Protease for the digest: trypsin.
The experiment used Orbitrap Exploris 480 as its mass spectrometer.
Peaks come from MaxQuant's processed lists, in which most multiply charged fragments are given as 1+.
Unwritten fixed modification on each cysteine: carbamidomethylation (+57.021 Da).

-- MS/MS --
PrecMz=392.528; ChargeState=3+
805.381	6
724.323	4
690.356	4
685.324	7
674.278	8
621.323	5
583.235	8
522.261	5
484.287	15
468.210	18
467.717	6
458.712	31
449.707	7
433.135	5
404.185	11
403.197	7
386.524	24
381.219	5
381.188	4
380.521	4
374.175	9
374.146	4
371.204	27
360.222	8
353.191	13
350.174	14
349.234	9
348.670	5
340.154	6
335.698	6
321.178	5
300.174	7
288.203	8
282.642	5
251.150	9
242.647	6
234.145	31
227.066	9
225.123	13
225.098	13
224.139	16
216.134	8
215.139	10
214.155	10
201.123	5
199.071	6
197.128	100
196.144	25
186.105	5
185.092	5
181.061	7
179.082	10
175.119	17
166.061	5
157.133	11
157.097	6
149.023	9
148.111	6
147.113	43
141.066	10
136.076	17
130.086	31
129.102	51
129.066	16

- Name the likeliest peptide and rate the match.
  QLENMEANVK
Confidence: firm, 98%

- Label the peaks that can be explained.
  129.102 is y1-H2O; 130.086 is y1-NH3; 147.113 is y1; 214.155 is a2; 216.134 is y4++; 224.139 is b2-H2O; 225.123 is b2-NH3; 360.222 is y3; 386.524 is parent-H2O+++; 403.197 is y7++; 458.712 is y8-H2O++; 467.717 is y8++; 468.210 is b4-NH3; 805.381 is y7

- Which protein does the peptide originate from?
  Cyclin-T1 (CCNT1, O60563), residues 406 to 415.